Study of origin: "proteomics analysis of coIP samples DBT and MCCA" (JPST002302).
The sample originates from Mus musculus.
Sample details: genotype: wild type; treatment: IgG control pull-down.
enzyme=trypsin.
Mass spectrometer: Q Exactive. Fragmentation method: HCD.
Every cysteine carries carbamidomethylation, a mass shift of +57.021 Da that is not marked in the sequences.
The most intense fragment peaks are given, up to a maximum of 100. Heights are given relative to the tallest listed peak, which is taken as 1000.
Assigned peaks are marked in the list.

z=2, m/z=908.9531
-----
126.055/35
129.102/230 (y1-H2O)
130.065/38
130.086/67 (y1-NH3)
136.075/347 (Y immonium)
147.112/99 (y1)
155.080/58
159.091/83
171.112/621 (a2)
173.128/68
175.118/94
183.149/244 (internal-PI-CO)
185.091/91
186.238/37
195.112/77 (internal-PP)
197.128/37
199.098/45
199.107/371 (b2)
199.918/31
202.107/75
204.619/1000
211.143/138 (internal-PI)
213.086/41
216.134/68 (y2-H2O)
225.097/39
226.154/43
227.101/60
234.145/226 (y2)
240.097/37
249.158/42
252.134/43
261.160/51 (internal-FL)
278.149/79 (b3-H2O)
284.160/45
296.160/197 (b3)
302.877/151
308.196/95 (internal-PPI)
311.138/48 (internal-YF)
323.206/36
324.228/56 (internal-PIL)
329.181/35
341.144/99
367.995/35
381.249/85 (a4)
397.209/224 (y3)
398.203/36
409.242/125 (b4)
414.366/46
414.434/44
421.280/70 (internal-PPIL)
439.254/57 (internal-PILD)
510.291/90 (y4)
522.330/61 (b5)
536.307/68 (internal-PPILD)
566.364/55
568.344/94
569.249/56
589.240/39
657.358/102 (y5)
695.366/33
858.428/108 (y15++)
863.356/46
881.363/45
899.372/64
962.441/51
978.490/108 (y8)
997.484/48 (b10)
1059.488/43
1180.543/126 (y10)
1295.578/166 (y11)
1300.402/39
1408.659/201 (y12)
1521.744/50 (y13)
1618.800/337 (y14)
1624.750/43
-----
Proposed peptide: TPPILDSDGTYFLYSK, very high, 99%
Modifications: none | Calculated monoisotopic mass: 1815.8931 Da | Precursor mass error: -0.8 ppm | Cleavages seen: 13 of 15 | Observed mass: 1815.892 Da